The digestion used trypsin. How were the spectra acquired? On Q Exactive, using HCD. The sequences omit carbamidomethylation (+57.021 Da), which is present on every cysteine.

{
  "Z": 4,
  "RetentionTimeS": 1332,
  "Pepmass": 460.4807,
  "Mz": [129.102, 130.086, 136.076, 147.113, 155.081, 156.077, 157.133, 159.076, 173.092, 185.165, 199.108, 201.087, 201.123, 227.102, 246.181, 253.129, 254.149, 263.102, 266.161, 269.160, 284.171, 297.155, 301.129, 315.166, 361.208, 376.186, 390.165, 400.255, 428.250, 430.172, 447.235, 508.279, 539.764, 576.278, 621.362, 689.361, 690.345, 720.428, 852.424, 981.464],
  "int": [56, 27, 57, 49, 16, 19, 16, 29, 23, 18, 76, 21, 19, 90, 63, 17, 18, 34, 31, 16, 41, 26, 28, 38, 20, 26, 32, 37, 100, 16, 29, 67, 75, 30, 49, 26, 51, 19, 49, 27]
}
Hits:
- KADIFDAPEYIEYHK | 0.99
Mods: none
Elemental formula: C86H123N19O26
Monoisotopic mass: 1837.8887 Da
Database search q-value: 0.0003
Residues the ladder does not order: K1-D3, F5-D6
Identified fragments:
129.102	y1-H2O
130.086	y1-NH3
136.076	immonium Y
147.113	y1
199.108	int(PE-CO)
227.102	int(PE)
263.102	int(FD)
266.161	y2-H2O
284.171	y2
297.155	b3-H2O
301.129	int(YH)
315.166	b3
376.186	int(DIF)
390.165	int(PEY)
400.255	a4
428.250	b4
430.172	int(EYH)
447.235	y3
539.764	y8++
576.278	y4
689.361	y5
690.345	b6
852.424	y6
981.464	y7